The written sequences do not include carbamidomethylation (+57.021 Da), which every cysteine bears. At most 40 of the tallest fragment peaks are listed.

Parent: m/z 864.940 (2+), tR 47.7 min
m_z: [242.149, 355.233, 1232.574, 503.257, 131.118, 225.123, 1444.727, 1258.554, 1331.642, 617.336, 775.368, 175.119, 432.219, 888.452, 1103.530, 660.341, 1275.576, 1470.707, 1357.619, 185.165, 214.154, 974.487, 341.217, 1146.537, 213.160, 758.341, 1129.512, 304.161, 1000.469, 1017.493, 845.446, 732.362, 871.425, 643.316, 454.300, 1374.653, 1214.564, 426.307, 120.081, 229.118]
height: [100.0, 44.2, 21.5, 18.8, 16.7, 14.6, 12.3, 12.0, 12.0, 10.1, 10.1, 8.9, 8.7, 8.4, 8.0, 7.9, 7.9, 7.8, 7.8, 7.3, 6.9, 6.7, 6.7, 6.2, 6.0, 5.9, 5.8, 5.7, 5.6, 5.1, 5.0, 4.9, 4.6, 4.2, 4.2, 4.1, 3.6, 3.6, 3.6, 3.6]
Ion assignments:
| m/z | ion |
|---|---|
| 175.119 | y1 |
| 304.161 | y2 |
| 432.219 | y3 |
| 503.257 | y4 |
| 660.341 | y5 |
| 775.368 | y6 |
| 888.452 | y7 |
| 1017.493 | y8 |
| 1146.537 | y9 |
| 1275.576 | y10 |
| 1374.653 | y11 |
| 242.149 | b2 |
| 355.233 | b3 |
| 454.300 | b4 |
| 643.316 | y5-NH3 |
| 758.341 | y6-NH3 |
| 871.425 | y7-NH3 |
| 1000.469 | y8-NH3 |
| 1129.512 | y9-NH3 |
| 1258.554 | y10-NH3 |
| 1357.619 | y11-NH3 |
| 1470.707 | y12-NH3 |
| 225.123 | b2-NH3 |
| 214.154 | a2 |
| 426.307 | a4 |
| 185.165 | internal-LV-CO |
| 213.160 | internal-LV |
| 229.118 | internal-VE |
| 341.217 | internal-QLV |
Sequence: IQLVEEELDR[Deamidated]AQER
Estimated confidence: very likely, 90%
Mods: citrullination on R10 | Chemical formula: C72H121N21O28 | Calculated mass: 1727.8690 Da | Cleavages seen: 12 of 13 | Neutral mass: 1727.865 Da

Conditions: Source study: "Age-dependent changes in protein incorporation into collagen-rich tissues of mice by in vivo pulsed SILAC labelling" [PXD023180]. The analysed material came from Mus musculus. Sample conditions: treatment: pulsed SILAC heavy lysine diet. The digest was prepared with trypsin. MS2 fragmentation method: HCD.